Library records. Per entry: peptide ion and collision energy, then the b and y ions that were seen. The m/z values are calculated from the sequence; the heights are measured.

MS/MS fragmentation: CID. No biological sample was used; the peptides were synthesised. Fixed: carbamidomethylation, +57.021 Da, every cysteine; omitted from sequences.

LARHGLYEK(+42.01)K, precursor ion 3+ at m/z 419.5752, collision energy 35
	m/z 147.113 I 3 "y1"
	m/z 171.118 I 3 "b3(2+)"
	m/z 185.128 I 3 "b2"
	m/z 239.648 I 10 "b4(2+)"
	m/z 268.159 I 25 "b5(2+)"
	m/z 305.166 I 17 "y4(2+)"
	m/z 317.218 I 45 "y2"
	m/z 324.701 I 75 "b6(2+)"
	m/z 341.230 I 6 "b3"
	m/z 361.708 I 4 "y5(2+)"
	m/z 390.219 I 5 "y6(2+)"
	m/z 406.232 I 28 "b7(2+)"
	m/z 446.261 I 21 "y3"
	m/z 458.748 I 6 "y7(2+)"
	m/z 470.754 I 56 "b8(2+)"
	m/z 478.288 I 27 "b4"
	m/z 535.310 I 25 "b5"
	m/z 536.799 I 39 "y8(2+)"
	m/z 555.806 I 25 "b9(2+)"
	m/z 572.317 I 77 "y9(2+)"
	m/z 609.324 I 100 "y4"
	m/z 648.394 I 16 "b6"
	m/z 722.408 I 7 "y5"
	m/z 779.430 I 8 "y6"
	m/z 811.457 I 2 "b7"
	m/z 940.500 I 2 "b8"

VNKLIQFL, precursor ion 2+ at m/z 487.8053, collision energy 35
	m/z 214.119 I 15 "b2"
	m/z 279.170 I 79 "y2"
	m/z 342.214 I 16 "b3"
	m/z 348.724 I 3 "b6(2+)"
	m/z 407.229 I 67 "y3"
	m/z 422.258 I 48 "b7(2+)"
	m/z 438.271 I 4 "y7(2+)"
	m/z 455.298 I 24 "b4"
	m/z 520.313 I 16 "y4"
	m/z 568.382 I 100 "b5"
	m/z 633.397 I 22 "y5"
	m/z 696.440 I 88 "b6"
	m/z 761.492 I 38 "y6"
	m/z 843.509 I 31 "b7"
	m/z 875.535 I 14 "y7"

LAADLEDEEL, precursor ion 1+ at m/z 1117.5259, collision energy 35
	m/z 371.193 I 2 "b4"
	m/z 484.277 I 3 "b5"
	m/z 613.319 I 13 "b6"
	m/z 634.257 I 4 "y5"
	m/z 728.346 I 18 "b7"
	m/z 747.341 I 5 "y6"
	m/z 857.389 I 40 "b8"
	m/z 862.368 I 2 "y7"
	m/z 933.405 I 8 "y8"
	m/z 986.431 I 100 "b9"
	m/z 1004.442 I 3 "y9"

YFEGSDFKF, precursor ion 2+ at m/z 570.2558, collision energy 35
	m/z 166.086 I 17 "y1"
	m/z 278.642 I 1 "y4(2+)"
	m/z 294.181 I 1 "y2"
	m/z 311.139 I 19 "b2"
	m/z 415.190 I 27 "y7(2+)"
	m/z 440.182 I 2 "b3"
	m/z 487.716 I 33 "b8(2+)"
	m/z 488.724 I 14 "y8(2+)"
	m/z 497.203 I 2 "b4"
	m/z 556.277 I 4 "y4"
	m/z 699.262 I 2 "b6"
	m/z 829.373 I 17 "y7"
	m/z 846.330 I 4 "b7"
	m/z 974.425 I 100 "b8"
	m/z 976.441 I 1 "y8"

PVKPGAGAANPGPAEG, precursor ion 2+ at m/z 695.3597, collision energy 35
	m/z 325.223 I 11 "b3"
	m/z 373.172 I 13 "y4"
	m/z 430.193 I 4 "y5"
	m/z 479.298 I 1 "b5"
	m/z 509.277 I 4 "b12(2+)"
	m/z 527.246 I 100 "y6"
	m/z 550.335 I 6 "b6"
	m/z 557.804 I 3 "b13(2+)"
	m/z 593.322 I 16 "b14(2+)"
	m/z 597.299 I 8 "y14(2+)"
	m/z 607.356 I 3 "b7"
	m/z 641.289 I 14 "y7"
	m/z 646.833 I 5 "y15(2+)"
	m/z 657.844 I 69 "b15(2+)"
	m/z 678.393 I 9 "b8"
	m/z 712.326 I 2 "y8"
	m/z 749.430 I 18 "b9"
	m/z 840.385 I 3 "y10"
	m/z 863.473 I 91 "b10"
	m/z 911.422 I 1 "y11"
	m/z 960.526 I 5 "b11"
	m/z 1017.548 I 20 "b12"
	m/z 1065.496 I 71 "y13"
	m/z 1185.637 I 2 "b14"
	m/z 1193.591 I 10 "y14"

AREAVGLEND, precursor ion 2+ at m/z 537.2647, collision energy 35
	m/z 228.146 I 4 "b2"
	m/z 248.088 I 17 "y2"
	m/z 349.203 I 4 "b7(2+)"
	m/z 357.188 I 3 "b3"
	m/z 377.130 I 26 "y3"
	m/z 413.725 I 11 "b8(2+)"
	m/z 428.225 I 24 "b4"
	m/z 470.746 I 55 "b9(2+)"
	m/z 490.214 I 12 "y4"
	m/z 501.746 I 7 "y9(2+)"
	m/z 527.294 I 65 "b5"
	m/z 547.236 I 20 "y5"
	m/z 584.315 I 9 "b6"
	m/z 646.304 I 13 "y6"
	m/z 697.399 I 100 "b7"
	m/z 717.341 I 3 "y7"
	m/z 826.442 I 50 "b8"
	m/z 846.384 I 6 "y8"
	m/z 940.485 I 2 "b9"

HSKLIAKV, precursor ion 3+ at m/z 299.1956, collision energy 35
	m/z 118.086 I 8 "y1"
	m/z 177.100 I 4 "b3(2+)"
	m/z 215.655 I 21 "y4(2+)"
	m/z 225.098 I 44 "b2"
	m/z 233.642 I 23 "b4(2+)"
	m/z 246.181 I 6 "y2"
	m/z 272.197 I 29 "y5(2+)"
	m/z 290.184 I 29 "b5(2+)"
	m/z 317.218 I 60 "y3"
	m/z 325.703 I 2 "b6(2+)"
	m/z 336.244 I 6 "y6(2+)"
	m/z 353.193 I 25 "b3"
	m/z 379.760 I 23 "y7(2+)"
	m/z 389.750 I 100 "b7(2+)"
	m/z 430.302 I 40 "y4"
	m/z 466.277 I 4 "b4"
	m/z 543.386 I 4 "y5"